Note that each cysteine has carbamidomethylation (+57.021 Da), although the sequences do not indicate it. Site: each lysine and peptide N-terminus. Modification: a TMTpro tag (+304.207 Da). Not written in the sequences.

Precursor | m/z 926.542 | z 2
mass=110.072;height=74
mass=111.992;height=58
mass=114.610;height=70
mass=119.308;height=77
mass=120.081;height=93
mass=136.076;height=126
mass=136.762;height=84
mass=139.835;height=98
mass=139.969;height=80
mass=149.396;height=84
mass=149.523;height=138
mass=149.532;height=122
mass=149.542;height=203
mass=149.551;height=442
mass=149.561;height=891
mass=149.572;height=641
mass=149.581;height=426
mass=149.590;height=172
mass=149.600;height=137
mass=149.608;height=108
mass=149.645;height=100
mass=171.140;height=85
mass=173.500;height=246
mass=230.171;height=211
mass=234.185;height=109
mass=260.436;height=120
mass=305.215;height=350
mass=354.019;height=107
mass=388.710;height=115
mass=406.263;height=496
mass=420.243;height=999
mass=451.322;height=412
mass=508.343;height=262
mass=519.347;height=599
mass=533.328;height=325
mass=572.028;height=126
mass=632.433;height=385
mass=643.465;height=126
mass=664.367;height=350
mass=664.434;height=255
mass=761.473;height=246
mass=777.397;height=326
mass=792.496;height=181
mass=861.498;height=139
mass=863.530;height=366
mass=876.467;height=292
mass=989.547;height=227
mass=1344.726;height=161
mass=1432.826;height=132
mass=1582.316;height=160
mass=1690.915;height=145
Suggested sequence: N[+0.9840]IEDVIAQGVGK - 99%
Mods: deamidation on N1
Calculated mass: 1851.0599 Da
Share of listed intensity explained: 35%
Backbone bonds with an ion: 9 of 11
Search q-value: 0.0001
Neutral mass: 1851.069 Da
Stretches of unproven order: E3-D4, G9-V10
Ion assignments: 420.243 b1, 451.322 y1, 863.530 y6, 305.215 cleaved tag, 777.397 b4, 533.328 b2, 876.467 b5, 508.343 y2, 664.434 y4, 989.547 b6, 792.496 y5, 1344.726 b10, 1432.826 y11

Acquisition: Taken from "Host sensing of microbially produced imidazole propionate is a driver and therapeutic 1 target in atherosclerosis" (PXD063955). Sample source (organism): Mus musculus. Protease for the digest: trypsin. The mass spectrometer used was Orbitrap Fusion, with HCD as the fragmentation method.